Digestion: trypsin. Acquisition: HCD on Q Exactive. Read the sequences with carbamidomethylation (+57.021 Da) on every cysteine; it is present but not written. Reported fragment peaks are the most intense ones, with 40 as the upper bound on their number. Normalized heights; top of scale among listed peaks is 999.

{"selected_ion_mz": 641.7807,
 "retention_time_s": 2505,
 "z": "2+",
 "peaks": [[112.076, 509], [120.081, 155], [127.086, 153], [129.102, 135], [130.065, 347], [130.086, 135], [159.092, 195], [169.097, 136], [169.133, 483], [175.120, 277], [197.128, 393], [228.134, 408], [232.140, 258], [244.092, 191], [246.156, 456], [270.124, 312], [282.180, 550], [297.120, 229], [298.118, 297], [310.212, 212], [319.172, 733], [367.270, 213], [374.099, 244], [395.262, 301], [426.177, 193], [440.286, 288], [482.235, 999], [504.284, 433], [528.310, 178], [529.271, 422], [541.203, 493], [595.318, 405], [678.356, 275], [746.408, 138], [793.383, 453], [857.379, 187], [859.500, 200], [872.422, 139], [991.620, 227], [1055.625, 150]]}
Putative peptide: (-17.03)-QWQDM(+15.99)IYSGR
ID confidence: confident, 99%
PTMs: cyclisation to pyroglutamate on the N-terminus and oxidation on M5; Formula: C56H79N15O18S; Monoisotopic mass: 1281.5448 Da; Precursor mass error: +1.6 ppm; Matched intensity: 41%; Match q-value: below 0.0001; Observed mass: 1281.547 Da; Residues whose order the peaks leave open: Q1-W2
Ion assignments:
- imm(W), 159.092
- y1, 175.120
- y2, 232.140
- a2, 270.124
- b2, 298.118
- y3, 319.172
- b3, 426.177
- y4, 482.235
- b4, 541.203
- y5, 595.318
- y6-CH4SO, 678.356
- y7-CH4SO, 793.383
- y7, 857.379